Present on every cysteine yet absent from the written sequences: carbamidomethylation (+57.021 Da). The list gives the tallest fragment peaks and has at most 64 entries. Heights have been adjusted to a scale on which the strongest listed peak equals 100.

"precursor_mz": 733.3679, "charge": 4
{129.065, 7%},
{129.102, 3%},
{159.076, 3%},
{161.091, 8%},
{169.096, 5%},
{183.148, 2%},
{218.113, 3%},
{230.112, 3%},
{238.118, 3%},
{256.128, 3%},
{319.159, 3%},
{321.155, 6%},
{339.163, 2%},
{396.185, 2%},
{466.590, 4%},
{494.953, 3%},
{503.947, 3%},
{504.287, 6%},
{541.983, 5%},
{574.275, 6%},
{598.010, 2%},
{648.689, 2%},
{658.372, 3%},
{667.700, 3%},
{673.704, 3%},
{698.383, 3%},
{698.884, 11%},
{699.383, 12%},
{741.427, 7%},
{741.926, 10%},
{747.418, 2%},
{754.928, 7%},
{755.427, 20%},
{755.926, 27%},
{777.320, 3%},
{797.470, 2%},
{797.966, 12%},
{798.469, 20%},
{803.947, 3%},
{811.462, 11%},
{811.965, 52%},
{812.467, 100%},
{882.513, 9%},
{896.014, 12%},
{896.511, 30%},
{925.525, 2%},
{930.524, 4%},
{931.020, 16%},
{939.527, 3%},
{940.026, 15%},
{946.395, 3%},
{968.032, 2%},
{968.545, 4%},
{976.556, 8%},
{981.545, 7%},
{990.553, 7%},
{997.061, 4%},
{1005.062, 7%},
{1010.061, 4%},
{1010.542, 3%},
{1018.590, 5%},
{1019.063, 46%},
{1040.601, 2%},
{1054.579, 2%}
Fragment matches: 129.102 is b2++, 777.320 is y14++, 797.470 is b15++, 946.395 is y17++
Potential peptides:
#1 KKTVAGIIVEPIQSEGGDNHASDDFFR - tentative
#2 AQMQAFVSESQRAAELEEKRRYRF - doubtful
Another sequence also explains some of the peaks.
Neutral mass: 2929.442 Da

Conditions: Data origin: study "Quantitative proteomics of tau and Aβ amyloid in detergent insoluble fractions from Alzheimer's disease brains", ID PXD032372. Species: Homo sapiens. Sample conditions: material: frontal cortex; clinical group: Alzheimer's disease. Enzymatic digestion was performed using Lys-N. Fragmentation by HCD; spectra measured on Orbitrap Eclipse.